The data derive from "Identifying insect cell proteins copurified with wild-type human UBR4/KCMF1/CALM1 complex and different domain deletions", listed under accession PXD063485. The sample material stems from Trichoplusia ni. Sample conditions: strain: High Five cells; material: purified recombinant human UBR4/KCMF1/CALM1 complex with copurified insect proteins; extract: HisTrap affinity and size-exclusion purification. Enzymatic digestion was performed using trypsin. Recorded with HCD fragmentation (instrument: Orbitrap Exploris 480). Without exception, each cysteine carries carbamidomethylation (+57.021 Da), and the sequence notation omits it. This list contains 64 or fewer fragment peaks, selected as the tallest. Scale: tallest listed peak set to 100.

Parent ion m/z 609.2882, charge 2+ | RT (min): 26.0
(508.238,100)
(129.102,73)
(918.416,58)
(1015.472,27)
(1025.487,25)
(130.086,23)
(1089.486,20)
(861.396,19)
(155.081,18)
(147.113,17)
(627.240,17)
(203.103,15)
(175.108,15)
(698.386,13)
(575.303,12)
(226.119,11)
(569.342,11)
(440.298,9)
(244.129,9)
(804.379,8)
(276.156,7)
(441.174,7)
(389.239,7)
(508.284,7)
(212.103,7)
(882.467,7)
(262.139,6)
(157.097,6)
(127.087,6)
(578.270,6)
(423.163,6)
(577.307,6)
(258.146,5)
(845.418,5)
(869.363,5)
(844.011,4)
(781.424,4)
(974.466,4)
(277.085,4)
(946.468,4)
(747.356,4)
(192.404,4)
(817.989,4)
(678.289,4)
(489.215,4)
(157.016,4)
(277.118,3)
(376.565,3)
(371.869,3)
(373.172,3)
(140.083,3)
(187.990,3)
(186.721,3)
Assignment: TTPGGGGDADIEK
Certainty: near certain, 99%
Alternative assignments: none close
Calculated mass: 1216.5572 Da
Mass error: +3.8 ppm
Explained intensity: 65%
Cleavages seen: 9 of 12
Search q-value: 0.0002
Protein match: 60 kDa SS-A/Ro ribonucleoprotein homolog (LOC113494479, A0A7E5VK22)
Location: 427-439
Residues the ladder does not order: G7-D8, A9-D10
Ion assignments: y(1) = 147.113, y(2) = 276.156, y(3) = 389.239, y(5) = 575.303, y(7) = 747.356, y(8) = 804.379, y(9) = 861.396, y(10) = 918.416, y(11) = 1015.472, y(11) 2+ = 508.238, b(2) = 203.103, y(1)-H2O = 129.102, y(1)-NH3 = 130.086, y(2)-H2O = 258.146, a(2) = 175.108, int. PG-CO = 127.087, int. PG = 155.081, int. PGG = 212.103, int. PGGGGD = 441.174